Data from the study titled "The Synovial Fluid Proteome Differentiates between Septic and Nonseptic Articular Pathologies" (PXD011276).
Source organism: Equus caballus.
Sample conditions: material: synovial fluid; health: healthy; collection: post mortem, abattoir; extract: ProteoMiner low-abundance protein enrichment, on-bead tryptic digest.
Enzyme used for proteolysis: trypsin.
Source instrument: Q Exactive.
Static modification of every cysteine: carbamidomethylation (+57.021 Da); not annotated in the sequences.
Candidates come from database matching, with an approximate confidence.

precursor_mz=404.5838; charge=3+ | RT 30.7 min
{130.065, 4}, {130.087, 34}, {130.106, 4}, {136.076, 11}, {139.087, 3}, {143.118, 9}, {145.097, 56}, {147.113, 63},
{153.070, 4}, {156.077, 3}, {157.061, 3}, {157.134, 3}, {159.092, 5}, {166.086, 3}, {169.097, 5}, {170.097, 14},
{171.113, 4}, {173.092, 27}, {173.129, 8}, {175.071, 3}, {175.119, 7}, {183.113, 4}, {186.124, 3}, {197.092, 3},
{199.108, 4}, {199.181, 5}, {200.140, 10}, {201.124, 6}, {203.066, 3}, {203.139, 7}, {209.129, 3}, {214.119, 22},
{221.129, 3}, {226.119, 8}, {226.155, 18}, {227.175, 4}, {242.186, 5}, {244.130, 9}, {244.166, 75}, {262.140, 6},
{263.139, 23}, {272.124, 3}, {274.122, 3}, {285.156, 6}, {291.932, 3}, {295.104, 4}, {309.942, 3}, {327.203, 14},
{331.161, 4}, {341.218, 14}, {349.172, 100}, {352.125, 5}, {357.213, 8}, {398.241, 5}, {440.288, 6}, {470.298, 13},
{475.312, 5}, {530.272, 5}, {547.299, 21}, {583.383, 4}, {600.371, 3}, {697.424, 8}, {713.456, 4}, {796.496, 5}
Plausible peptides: {"TAVNILIKDPK": 0.95}
PTMs: none | Molecular formula: C55H98N14O16 | Calculated monoisotopic mass: 1210.7285 Da | Precursor error: +0.9 ppm | Explained intensity: 47% | Bond coverage: 5 of 10 | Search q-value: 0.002 | Protein: CD109 antigen (CD109, A0A3Q2H3X2) | Protein's organism: Equus caballus | Precursor neutral mass: 1210.730 Da | Residues whose order the peaks leave open: T1-A2, V3-I5, I7-D9
Annotation:
  244.17 y(2)
  147.11 y(1)
  145.10 a(2)
  130.09 y(1)-NH3
  173.09 b(2)
  226.16 y(2)-H2O
  327.20 internal VNI
  341.22 internal NIL
  470.30 internal LIKD
  357.21 internal IKD
  285.16 internal AVN
  440.29 internal VNIL
  398.24 internal AVNI
  713.46 y(6)
  600.37 y(5)